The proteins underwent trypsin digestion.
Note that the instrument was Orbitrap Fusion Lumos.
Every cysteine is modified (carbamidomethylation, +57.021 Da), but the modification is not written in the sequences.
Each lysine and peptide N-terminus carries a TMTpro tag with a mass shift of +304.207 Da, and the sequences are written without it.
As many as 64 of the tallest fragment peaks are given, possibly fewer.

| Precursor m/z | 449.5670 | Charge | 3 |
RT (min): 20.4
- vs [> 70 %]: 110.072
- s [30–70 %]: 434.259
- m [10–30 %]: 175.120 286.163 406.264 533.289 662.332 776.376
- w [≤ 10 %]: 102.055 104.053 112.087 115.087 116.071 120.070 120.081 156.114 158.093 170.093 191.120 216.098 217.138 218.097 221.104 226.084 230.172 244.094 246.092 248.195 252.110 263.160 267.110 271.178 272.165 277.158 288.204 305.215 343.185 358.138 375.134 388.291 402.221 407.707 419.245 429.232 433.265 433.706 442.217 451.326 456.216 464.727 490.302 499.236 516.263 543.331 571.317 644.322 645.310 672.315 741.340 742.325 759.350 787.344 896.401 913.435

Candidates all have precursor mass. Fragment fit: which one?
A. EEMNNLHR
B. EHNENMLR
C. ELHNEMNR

B
Counting the matched b and y ions gives 3 for A, 13 for B and 3 for C.

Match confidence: 0.99
What each peak is: 102.055: immonium E, 104.053: immonium M, 110.072: immonium H, 112.087: immonium R-NH3, 158.093: y1-NH3, 175.120: y1, 216.098: NE-CO internal, 218.097: NM-CO internal, 226.084: NE-H2O internal, 244.094: NE internal, 246.092: NM internal, 252.110: HN internal, 271.178: y2-NH3, 277.158: b2-H2O²⁺, 286.163: b2²⁺, 288.204: y2, 305.215: intact tag, 343.185: b3²⁺, 358.138: NEN internal, 375.134: ENM internal, 402.221: y3-NH3, 406.264: a1, 407.707: b4²⁺, 419.245: y3, 434.259: b1, 456.216: b5-NH3²⁺, 464.727: b5²⁺, 516.263: y4-NH3, 533.289: y4, 571.317: b2, 644.322: y5-H2O, 645.310: y5-NH3, 662.332: y5, 759.350: y6-NH3, 776.376: y6, 896.401: y7-NH3, 913.435: y7